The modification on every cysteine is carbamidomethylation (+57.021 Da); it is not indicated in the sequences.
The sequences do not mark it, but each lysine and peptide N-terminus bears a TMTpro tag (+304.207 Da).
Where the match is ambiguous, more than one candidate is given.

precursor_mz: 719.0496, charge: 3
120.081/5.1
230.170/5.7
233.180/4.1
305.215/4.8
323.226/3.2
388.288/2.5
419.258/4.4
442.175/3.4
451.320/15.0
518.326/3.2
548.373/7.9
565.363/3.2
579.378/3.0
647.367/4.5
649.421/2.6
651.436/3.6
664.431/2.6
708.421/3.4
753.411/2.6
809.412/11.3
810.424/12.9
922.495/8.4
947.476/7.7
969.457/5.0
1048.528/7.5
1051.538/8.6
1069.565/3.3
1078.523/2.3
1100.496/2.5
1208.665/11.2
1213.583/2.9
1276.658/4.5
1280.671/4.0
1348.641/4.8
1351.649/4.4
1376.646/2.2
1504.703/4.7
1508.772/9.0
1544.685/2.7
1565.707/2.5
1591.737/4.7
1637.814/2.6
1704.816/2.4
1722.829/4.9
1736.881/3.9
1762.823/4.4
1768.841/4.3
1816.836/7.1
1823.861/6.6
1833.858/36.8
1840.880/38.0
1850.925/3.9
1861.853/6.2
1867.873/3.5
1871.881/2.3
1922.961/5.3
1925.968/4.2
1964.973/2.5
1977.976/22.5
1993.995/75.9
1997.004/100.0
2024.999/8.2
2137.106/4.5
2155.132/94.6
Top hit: NVEGQDMLYQSLK with a sodium ion in place of a proton (+21.982 Da); the site is not settled
ID confidence: 0.40
Observed mass: 2154.127 Da
Interpreted peaks:
120.081/5.1 unassigned
230.170/5.7 unassigned
233.180/4.1 unassigned
305.215/4.8 cleaved tag
323.226/3.2 unassigned
388.288/2.5 unassigned
419.258/4.4 b1
442.175/3.4 unassigned
451.320/15.0 y1
518.326/3.2 b2
548.373/7.9 unassigned
565.363/3.2 unassigned
579.378/3.0 unassigned
647.367/4.5 b3
649.421/2.6 unassigned
651.436/3.6 y3
664.431/2.6 unassigned
708.421/3.4 unassigned
753.411/2.6 unassigned
809.412/11.3 unassigned
810.424/12.9 unassigned
922.495/8.4 unassigned
947.476/7.7 unassigned
969.457/5.0 b6
1048.528/7.5 unassigned
1051.538/8.6 unassigned
1069.565/3.3 unassigned
1078.523/2.3 unassigned
1100.496/2.5 b7
1208.665/11.2 unassigned
1213.583/2.9 b8
1276.658/4.5 unassigned
1280.671/4.0 unassigned
1348.641/4.8 a9
1351.649/4.4 unassigned
1376.646/2.2 b9
1504.703/4.7 b10
1508.772/9.0 y10
1544.685/2.7 unassigned
1565.707/2.5 unassigned
1591.737/4.7 b11
1637.814/2.6 y11
1704.816/2.4 b12
1722.829/4.9 unassigned
1736.881/3.9 y12
1762.823/4.4 unassigned
1768.841/4.3 unassigned
1816.836/7.1 unassigned
1823.861/6.6 unassigned
1833.858/36.8 unassigned
1840.880/38.0 unassigned
1850.925/3.9 unassigned
1861.853/6.2 unassigned
1867.873/3.5 unassigned
1871.881/2.3 unassigned
1922.961/5.3 unassigned
1925.968/4.2 unassigned
1964.973/2.5 unassigned
1977.976/22.5 unassigned
1993.995/75.9 unassigned
1997.004/100.0 unassigned
2024.999/8.2 unassigned
2137.106/4.5 unassigned
2155.132/94.6 precursor

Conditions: The biological material was derived from Rattus norvegicus. Recorded for this sample: material: hippocampus; time: aged (70 weeks old at start); tmt mix: ethanol gavage and water gavage rats; fraction: 1. Cleavage enzyme: trypsin. The instrument in this experiment was Q Exactive HF.